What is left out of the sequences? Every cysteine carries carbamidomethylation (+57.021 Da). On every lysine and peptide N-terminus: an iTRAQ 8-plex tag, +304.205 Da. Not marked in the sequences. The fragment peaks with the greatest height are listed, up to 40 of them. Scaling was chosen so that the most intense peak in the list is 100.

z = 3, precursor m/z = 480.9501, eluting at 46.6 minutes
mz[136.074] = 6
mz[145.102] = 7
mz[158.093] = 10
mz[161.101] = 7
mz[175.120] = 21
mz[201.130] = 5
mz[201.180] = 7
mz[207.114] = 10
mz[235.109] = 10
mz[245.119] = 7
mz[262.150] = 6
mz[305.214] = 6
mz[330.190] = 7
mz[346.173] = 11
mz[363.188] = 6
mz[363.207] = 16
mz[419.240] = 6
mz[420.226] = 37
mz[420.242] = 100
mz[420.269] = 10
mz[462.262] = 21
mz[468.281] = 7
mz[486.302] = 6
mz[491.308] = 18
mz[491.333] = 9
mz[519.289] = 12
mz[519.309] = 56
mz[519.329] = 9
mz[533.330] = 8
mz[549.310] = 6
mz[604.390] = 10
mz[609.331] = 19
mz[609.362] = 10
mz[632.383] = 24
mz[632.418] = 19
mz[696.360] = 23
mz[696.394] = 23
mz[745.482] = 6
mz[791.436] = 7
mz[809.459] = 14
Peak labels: {"y1 +R": 175.120, "y2 +S": 262.150, "y4 +VT": 462.262, "y5 +F": 609.331, "y6 +S": 696.360, "y7 +L": 809.459, "b1 +D": 420.242, "b2 +V": 519.309, "b3 +L": 632.383, "b4 +L": 745.482, "y1-NH3": 158.093, "y3-NH3": 346.173, "y7-H2O": 791.436, "a2": 491.308, "a3": 604.390, "internal SF-CO": 207.114, "internal SF": 235.109, "intact tag": 305.214}
Proposed peptide: DVLLSFVTSR
Confidence: confident
Modified residues: only the fixed ones | Molecular formula: C58[13C]7H109N16[15N]O19 | Backbone bonds with an ion: 8 of 9 | Taxon: Felis catus | Precursor neutral mass: 1439.828 Da | Stretches of unproven order: V7-T8

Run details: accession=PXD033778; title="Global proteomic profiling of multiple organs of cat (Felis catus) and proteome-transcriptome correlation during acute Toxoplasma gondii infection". Sample organism: Felis catus. Proteolysis was carried out with trypsin. The mass spectrometer was TripleTOF 5600.